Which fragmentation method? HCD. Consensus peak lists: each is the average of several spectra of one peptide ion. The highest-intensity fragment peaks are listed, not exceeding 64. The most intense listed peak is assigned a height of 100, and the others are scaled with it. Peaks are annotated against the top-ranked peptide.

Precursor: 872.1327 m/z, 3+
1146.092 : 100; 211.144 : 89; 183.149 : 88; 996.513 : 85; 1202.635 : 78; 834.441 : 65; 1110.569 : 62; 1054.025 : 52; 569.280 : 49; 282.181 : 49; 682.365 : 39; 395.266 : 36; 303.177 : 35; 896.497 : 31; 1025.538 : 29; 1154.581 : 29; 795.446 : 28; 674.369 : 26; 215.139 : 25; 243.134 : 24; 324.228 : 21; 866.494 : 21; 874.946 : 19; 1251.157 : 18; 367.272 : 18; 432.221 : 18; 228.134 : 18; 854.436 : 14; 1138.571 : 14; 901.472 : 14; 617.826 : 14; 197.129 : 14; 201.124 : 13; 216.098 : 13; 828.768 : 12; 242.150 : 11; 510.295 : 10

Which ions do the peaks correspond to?
183.149: a2, 197.129: int. TL-H2O, 211.144: b2, 215.139: int. TL, 243.134: int. LE, 282.181: int. PLA, 303.177: y2, 324.228: b3, 367.272: a4, 395.266: b4, 432.221: y3, 510.295: int. PLALD, 569.280: y4, 674.369: b13++, 682.365: y5, 795.446: y6, 834.441: y22+++, 874.946: y15++, 896.497: y7, 901.472: b17-H2O++, 996.513: y17++, 1025.538: y8, 1054.025: y18++, 1110.569: y19++, 1146.092: y20++, 1154.581: y9, 1202.635: y21++, 1251.157: y22++

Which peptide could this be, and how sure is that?
1. LPLALDSRPPSEALEETLLHEQR (near certain)